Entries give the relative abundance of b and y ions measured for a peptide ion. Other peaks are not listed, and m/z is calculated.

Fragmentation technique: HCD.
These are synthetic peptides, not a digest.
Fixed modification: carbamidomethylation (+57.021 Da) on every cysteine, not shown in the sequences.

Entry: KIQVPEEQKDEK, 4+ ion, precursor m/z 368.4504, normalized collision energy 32
147.113  45.46 [y1]
242.186  12.91 [b2]
276.155  37.26 [y2]
334.829  7.42 [y8+++]
370.245  100.00 [b3]
391.182  22.19 [y3]
469.313  11.23 [b4]
501.741  39.29 [y8++]
519.277  11.57 [y4]
647.336  12.77 [y5]
776.378  23.69 [y6]
905.421  29.80 [y7]

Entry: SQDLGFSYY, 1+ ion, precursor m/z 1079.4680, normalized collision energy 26
182.081  2.25 [y1]
216.098  21.55 [b2]
331.125  100.00 [b3]
345.145  34.86 [y2]
432.177  18.71 [y3]
444.209  33.20 [b4]
501.230  50.39 [b5]
579.245  17.97 [y4]
636.266  17.80 [y5]
648.299  77.83 [b6]
735.331  50.98 [b7]
749.350  19.04 [y6]
864.377  8.78 [y7]
898.394  29.10 [b8]
992.436  0.85 [y8]

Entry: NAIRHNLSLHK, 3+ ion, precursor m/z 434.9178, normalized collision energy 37
147.113  76.66 [y1]
186.087  29.22 [b2]
284.172  100.00 [y2]
296.669  18.91 [b5++]
299.171  6.05 [b3]
353.691  32.98 [b6++]
397.256  15.66 [y3]
410.233  14.09 [b7++]
424.741  6.32 [y7++]
453.749  4.79 [b8++]
455.272  36.33 [b4]
484.288  54.44 [y4]
502.791  11.49 [y8++]
559.333  18.53 [y9++]
592.331  35.35 [b5]
594.852  4.25 [y10++]
597.372  16.02 [y5]
706.374  15.76 [b6]
711.415  13.00 [y6]
819.458  4.42 [b7]
848.474  10.74 [y7]
1019.574  6.99 [b9]

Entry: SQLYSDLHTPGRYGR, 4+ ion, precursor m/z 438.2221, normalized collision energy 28
175.119  0.96 [y1]
216.098  31.62 [b2]
304.667  0.38 [y5++]
315.167  7.64 [y8+++]
329.182  3.30 [b3]
352.861  10.93 [y9+++]
353.193  15.93 [y6++]
391.204  3.88 [y10+++]
395.204  1.56 [y3]
403.717  18.77 [y7++]
420.214  18.99 [y11+++]
472.246  17.99 [y8++]
474.569  33.13 [y12+++]
506.916  1.88 [b13+++]
512.264  14.64 [y13+++]
528.789  24.22 [y9++]
551.305  0.37 [y4]
586.302  19.04 [y10++]
629.818  100.00 [y11++]
705.379  3.06 [y6]
711.350  33.15 [y12++]
767.892  0.31 [y13++]
806.427  0.90 [y7]

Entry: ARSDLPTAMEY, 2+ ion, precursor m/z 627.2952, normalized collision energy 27
182.081  26.98 [y1]
228.146  0.90 [b2]
311.124  9.85 [y2]
320.674  1.20 [b6++]
371.198  3.63 [b7++]
406.717  20.95 [b8++]
430.204  13.44 [b4]
442.164  7.20 [y3]
472.237  7.75 [b9++]
513.201  0.91 [y4]
536.758  5.01 [b10++]
543.289  31.20 [b5]
640.341  1.78 [b6]
711.302  11.00 [y6]
741.389  21.86 [b7]
812.426  100.00 [b8]
943.467  73.68 [b9]
1072.509  36.82 [b10]

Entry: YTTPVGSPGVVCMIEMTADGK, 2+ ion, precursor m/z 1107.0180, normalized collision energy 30
204.134  31.27 [y2]
319.161  12.37 [y3]
390.198  12.48 [y4]
491.246  23.68 [y5]
622.286  34.42 [y6]
751.329  30.96 [y7]
754.351  33.15 [y14++]
864.413  23.07 [y8]
924.439  54.88 [y18++]
995.454  13.13 [y9]
1155.484  37.30 [y10]
1254.553  38.23 [y11]
1410.643  11.86 [y13]
1507.695  100.00 [y14]
1594.727  11.17 [y15]
1651.749  30.35 [y16]